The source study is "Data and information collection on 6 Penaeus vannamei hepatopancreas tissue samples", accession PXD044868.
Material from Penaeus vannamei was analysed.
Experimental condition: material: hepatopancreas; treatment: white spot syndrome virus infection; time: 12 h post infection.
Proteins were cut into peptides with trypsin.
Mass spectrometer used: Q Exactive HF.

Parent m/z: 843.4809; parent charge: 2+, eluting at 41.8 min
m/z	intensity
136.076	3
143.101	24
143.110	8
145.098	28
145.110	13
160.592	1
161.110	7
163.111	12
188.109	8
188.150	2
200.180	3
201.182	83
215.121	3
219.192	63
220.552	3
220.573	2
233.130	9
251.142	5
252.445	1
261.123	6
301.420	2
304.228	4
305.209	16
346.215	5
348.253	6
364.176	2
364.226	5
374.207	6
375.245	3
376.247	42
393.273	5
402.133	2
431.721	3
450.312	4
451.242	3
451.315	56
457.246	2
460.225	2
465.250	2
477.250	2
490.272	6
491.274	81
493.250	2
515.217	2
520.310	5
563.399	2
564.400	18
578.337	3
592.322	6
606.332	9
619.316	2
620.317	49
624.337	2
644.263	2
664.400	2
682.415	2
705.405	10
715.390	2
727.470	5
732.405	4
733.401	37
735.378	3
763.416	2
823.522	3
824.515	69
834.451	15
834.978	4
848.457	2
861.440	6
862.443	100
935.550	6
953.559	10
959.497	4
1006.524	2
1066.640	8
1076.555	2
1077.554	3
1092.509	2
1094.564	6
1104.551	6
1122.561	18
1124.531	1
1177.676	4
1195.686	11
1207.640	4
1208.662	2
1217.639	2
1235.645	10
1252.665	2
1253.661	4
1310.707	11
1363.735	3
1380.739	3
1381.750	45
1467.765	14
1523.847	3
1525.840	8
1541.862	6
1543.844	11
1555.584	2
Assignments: 862.44 [b5] | 491.27 [b2] | 824.52 [y4] | 451.32 [y1] | 620.32 [b3] | 376.25 [b1] | 733.40 [b4] | 564.40 [y2] | 1122.56 [b7] | 305.21 [whole tag] | 834.45 [a5] | 1195.69 [y7] | 1310.71 [y8] | 1235.65 [b8] | 705.41 [a4] | 953.56 [y5] | 1066.64 [y6] | 348.25 [a1] | 935.55 [y5-H2O] | 592.32 [a3] | 261.12 [internal PY] | 1094.56 [a7] | 1104.55 [b7-H2O] | 374.21 [internal PYL] | 727.47 [y3] | 1207.64 [a8] | 959.50 [b6] | 1177.68 [y7-H2O] | 136.08 [imm. Y] | 1217.64 [b8-H2O] | 715.39 [b4-H2O]
Suggested sequence: [iTRAQ8plex]-ADELEPYLK[iTRAQ8plex] [99%]
Mods: an iTRAQ 8-plex tag on the N-terminus and an iTRAQ 8-plex tag on K9 | Mass error: -1.5 ppm | Matched intensity: 56% | Backbone bonds with an ion: 8 of 8 | Protein match: Protein disulfide-isomerase (C7M84_004883, A0A423TJ95) | Residues: 343-351 | Species: Penaeus vannamei | Precursor neutral mass: 1684.947 Da